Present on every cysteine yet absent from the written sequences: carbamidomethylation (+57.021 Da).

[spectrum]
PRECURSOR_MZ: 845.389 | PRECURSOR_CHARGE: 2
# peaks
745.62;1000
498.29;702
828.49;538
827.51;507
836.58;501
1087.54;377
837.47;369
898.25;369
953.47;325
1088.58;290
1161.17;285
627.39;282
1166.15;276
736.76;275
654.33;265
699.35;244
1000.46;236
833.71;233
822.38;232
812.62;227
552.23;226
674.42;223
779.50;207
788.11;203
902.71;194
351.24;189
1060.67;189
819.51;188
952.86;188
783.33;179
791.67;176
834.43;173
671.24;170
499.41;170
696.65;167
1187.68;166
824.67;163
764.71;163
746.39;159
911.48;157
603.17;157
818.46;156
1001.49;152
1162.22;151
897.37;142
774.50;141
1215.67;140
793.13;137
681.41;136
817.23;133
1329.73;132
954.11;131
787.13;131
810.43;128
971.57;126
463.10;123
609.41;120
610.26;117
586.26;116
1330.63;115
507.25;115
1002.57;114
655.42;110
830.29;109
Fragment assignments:
- 674.42: y(6)
- 837.47: y(7) +Y
- 1000.46: y(8) +Y
- 1087.54: y(9) +S
- 1215.67: y(10) +Q
- 1329.73: y(11) +N
- 745.62: y(12)²⁺ +C
- 603.17: b(5)
- 586.26: b(5)-NH3
- 836.58: parent-H2O²⁺
- 1001.49: y(8) 13C
- 1088.58: y(9) 13C
- 1330.63: y(11) 13C
Putative peptide: SLCNQSYYLEEVGK [firm]
Formula: C73H112N18O26S | Theoretical neutral mass: 1688.7716 Da

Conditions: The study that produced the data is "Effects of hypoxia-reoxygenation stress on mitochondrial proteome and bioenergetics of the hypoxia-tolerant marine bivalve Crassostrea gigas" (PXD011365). Organism of origin: Magallana gigas. Conditions of this sample: material: gill mitochondria; extract: phosphoprotein-enriched mitochondrial proteins. Proteins were cut into peptides with trypsin. The fragment scans are low resolution (about ±0.5 m/z).